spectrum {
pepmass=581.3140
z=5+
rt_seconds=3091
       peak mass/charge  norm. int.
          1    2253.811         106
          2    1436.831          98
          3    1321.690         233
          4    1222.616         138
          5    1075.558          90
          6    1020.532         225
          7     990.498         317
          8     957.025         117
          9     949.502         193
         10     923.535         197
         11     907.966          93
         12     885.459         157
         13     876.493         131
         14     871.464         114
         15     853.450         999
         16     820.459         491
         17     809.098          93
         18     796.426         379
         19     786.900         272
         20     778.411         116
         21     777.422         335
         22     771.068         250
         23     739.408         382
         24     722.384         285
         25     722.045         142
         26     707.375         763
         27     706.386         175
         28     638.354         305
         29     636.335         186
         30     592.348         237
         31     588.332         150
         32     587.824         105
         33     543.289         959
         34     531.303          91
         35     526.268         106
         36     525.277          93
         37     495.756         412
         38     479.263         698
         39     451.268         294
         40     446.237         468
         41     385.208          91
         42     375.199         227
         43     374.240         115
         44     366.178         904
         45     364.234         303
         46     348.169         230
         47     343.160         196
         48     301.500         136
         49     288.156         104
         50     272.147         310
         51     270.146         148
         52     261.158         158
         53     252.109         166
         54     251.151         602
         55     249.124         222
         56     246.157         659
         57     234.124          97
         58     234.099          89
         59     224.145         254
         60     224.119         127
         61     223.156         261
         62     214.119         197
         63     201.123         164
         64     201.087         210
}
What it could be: {"IDLHLPDADGPRPAVVFVHGGPVPAEAR": "fairly high, 85%"}
Chemical formula: C131H204N38O37 | Theoretical neutral mass: 2901.5250 Da | Precursor error: +3.0 ppm | Intensity explained: 62% | Cleavages seen: 11 of 27 | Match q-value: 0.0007 | Measured neutral mass: 2901.534 Da
Annotated peaks: internal AE 201.09 | a2 201.12 | internal LH-CO 223.16 | y2 246.16 | internal LH 251.15 | internal HGG 252.11 | y5++ 272.15 | internal LHL 364.23 | internal DLH 366.18 | y3 375.20 | y4 446.24 | a4 451.27 | b4 479.26 | b9++ 495.76 | y5-H2O 525.28 | y5-NH3 526.27 | y5 543.29 | b5 592.35 | b18+++ 638.35 | b21+++ 722.05 | y7-NH3 722.38 | y7 739.41 | y23+++ 771.07 | y8-H2O 778.41 | y8 796.43 | y9 853.45 | y17-NH3++ 871.46 | b18++ 957.03 | b9 990.50

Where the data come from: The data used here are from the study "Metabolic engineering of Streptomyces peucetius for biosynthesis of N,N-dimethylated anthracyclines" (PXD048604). Taxonomy: Streptomyces peucetius subsp. caesius. Proteins were proteolysed with trypsin. Acquisition details: instrument Q Exactive HF, fragmentation HCD.